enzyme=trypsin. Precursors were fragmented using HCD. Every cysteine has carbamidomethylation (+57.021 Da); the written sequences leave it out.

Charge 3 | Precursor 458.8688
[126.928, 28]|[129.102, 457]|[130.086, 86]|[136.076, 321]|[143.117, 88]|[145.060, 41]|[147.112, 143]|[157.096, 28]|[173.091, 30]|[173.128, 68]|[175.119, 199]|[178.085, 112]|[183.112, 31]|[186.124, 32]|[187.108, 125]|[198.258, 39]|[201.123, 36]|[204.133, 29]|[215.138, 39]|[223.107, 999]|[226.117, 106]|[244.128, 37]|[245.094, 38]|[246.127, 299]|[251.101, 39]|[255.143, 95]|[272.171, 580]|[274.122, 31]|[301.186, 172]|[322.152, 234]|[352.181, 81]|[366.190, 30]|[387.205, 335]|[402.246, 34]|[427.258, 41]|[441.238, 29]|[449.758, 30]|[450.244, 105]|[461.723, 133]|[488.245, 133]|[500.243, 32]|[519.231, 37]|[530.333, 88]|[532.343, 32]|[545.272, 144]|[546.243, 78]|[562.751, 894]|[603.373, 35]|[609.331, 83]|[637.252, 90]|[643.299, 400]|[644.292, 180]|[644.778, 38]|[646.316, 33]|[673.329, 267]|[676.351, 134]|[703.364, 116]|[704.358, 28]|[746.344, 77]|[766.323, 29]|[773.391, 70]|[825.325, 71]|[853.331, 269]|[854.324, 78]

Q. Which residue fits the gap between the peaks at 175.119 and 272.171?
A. It works out to 97.052, which fits proline (P) (residue mass 97.053).

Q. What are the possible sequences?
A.
1) SYSDRYDSEPR - confident

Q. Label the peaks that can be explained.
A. imm(Y) = 136.076, y1 = 175.119, a2 = 223.107, b2 = 251.101, y2-NH3 = 255.143, y2 = 272.171, y7^2+ = 461.723, y4 = 488.245, y8^2+ = 519.231, y9^2+ = 562.751, y10^2+ = 644.292, y6 = 766.323